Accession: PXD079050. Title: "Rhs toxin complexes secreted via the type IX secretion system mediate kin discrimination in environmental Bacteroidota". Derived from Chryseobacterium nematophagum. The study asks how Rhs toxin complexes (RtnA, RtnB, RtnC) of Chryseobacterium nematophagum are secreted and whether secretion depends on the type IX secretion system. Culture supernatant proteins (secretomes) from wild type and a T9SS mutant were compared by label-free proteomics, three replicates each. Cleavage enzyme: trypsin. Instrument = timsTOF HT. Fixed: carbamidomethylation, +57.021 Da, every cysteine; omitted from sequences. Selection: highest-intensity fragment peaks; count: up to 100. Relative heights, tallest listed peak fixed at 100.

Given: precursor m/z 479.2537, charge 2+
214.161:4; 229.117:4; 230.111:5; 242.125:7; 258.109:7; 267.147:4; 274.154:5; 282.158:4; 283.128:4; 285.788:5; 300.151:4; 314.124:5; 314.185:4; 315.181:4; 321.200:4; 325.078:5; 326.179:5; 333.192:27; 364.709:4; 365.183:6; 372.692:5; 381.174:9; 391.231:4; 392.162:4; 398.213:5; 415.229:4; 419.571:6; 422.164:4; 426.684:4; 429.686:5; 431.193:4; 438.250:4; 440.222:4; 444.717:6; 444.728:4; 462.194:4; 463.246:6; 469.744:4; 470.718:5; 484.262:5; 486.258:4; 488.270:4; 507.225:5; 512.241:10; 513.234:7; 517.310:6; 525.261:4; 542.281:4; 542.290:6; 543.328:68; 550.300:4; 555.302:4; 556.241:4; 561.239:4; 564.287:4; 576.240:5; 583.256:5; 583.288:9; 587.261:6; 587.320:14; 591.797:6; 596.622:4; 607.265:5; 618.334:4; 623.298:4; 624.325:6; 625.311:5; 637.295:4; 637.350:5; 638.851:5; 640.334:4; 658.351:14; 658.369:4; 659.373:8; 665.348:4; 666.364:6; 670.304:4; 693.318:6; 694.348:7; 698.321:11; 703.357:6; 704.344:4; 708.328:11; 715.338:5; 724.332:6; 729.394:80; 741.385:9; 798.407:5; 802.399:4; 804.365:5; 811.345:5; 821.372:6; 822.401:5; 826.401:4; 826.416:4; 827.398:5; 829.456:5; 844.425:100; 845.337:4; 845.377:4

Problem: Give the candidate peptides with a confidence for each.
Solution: LDADPLWK (confidence 99%)

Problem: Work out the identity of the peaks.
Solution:
ion	m/z
y2	333.192
y4	543.328
y5	658.351
y6	729.394
y7	844.425
b2	229.117
b3	300.151
b5	512.241
b6	625.311
y2-H2O	315.181
y5-H2O	640.334
y7-H2O	826.416
y7-NH3	827.398

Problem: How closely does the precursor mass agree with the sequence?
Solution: The calculated m/z is 479.2556, so the error is -4.1 ppm.

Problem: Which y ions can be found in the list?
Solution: y2, y4, y5, y6 and y7.

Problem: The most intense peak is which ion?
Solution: At m/z 844.425: y7, corresponding to the last 7 residues (DADPLWK), charge 1+.